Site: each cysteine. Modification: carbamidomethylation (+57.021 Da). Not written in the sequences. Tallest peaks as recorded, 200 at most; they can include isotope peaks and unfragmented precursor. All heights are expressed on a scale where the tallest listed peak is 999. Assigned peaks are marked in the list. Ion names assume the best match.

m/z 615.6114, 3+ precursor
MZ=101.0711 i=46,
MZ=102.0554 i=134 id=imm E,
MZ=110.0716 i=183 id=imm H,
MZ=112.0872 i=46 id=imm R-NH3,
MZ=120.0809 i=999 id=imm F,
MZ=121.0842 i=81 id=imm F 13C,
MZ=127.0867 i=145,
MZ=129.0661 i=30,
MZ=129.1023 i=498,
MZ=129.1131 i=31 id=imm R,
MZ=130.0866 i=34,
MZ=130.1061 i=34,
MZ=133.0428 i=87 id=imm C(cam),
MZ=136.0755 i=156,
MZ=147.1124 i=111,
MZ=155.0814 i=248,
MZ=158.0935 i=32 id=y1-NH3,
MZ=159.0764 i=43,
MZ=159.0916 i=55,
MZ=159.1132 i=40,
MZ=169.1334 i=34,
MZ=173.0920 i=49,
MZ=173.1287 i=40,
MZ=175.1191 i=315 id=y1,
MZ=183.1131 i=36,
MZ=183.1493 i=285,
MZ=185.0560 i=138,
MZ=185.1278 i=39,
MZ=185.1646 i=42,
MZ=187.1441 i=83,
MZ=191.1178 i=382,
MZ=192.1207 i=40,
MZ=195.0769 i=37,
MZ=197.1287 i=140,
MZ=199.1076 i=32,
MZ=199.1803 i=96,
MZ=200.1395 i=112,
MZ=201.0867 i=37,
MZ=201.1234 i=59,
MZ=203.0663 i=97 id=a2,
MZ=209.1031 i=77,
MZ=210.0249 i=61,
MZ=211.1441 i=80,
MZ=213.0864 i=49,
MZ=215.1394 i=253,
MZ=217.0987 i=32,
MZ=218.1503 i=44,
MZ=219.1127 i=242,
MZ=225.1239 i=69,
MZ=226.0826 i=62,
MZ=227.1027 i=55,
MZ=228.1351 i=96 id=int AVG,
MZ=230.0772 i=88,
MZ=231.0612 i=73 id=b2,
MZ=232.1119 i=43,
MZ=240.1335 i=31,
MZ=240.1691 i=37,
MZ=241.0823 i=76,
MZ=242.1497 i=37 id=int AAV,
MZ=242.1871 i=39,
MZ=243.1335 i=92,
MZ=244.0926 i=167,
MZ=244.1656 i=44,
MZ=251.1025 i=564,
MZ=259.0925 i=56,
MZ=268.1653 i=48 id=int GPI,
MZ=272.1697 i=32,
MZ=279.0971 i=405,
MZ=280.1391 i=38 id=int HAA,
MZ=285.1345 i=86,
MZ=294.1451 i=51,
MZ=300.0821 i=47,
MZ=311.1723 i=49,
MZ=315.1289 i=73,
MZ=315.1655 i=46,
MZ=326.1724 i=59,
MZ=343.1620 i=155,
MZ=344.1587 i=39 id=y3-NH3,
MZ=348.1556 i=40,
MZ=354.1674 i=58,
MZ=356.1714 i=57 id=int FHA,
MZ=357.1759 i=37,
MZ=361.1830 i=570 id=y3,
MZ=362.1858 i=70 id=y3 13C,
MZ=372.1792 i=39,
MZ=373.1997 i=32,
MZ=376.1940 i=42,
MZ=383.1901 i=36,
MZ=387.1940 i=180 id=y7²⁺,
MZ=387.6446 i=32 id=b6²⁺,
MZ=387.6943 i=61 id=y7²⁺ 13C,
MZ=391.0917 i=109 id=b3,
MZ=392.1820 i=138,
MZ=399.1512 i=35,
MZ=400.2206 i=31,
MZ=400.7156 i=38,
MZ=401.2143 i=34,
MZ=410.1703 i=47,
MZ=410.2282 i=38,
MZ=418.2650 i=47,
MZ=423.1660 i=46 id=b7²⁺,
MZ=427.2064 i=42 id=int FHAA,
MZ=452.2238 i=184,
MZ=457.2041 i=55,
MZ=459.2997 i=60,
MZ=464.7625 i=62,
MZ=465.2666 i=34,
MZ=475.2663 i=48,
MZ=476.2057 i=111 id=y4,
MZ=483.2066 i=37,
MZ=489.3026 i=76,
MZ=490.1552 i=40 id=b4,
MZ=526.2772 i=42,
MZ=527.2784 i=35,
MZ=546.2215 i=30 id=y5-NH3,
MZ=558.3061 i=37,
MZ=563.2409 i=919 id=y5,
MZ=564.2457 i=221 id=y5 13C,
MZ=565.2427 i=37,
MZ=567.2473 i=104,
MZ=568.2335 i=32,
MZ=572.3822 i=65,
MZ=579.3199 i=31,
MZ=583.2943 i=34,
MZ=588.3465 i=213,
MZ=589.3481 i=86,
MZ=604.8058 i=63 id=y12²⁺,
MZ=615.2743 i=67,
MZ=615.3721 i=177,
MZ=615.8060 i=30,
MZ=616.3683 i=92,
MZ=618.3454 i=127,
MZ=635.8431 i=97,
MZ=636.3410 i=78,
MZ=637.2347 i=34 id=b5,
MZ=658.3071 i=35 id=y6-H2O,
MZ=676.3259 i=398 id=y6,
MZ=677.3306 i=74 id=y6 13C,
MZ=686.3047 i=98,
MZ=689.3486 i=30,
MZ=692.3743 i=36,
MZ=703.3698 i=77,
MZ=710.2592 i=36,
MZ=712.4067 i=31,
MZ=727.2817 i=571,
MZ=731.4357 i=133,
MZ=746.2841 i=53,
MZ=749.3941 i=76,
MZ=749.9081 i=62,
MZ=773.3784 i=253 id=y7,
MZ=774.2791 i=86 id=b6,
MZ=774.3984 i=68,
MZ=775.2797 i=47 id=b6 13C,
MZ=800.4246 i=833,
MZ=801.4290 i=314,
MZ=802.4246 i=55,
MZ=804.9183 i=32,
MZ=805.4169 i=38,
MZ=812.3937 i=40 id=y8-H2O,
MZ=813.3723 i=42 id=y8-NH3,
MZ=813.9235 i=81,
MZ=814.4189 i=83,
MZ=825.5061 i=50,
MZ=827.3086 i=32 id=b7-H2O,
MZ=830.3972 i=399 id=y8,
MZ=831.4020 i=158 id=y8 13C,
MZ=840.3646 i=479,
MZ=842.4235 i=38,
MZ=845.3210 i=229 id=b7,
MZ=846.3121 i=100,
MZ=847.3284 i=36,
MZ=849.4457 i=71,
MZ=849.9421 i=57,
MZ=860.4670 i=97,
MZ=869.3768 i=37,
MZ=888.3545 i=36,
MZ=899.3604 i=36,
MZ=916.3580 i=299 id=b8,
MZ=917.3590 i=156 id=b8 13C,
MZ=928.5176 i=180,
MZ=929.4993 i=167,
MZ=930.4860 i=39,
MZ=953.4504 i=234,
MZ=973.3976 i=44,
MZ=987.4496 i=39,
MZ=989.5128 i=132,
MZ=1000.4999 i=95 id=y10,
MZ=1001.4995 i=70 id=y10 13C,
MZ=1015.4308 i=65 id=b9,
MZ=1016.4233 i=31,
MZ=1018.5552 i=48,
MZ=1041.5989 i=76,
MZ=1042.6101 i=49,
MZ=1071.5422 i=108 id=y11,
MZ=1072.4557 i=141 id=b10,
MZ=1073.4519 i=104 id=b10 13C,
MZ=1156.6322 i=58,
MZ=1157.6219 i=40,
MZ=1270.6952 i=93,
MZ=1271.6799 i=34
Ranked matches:
#1 DDCVFHAAVGPISDGER - 0.99
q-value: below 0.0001
Neutral mass: 1843.812 Da
Stretches of unproven order: G15-E16

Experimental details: The sample was sourced from Dreissena rostriformis bugensis. The sample: material: digestive gland. For digestion, trypsin was used. Note that the instrument was Q Exactive HF-X.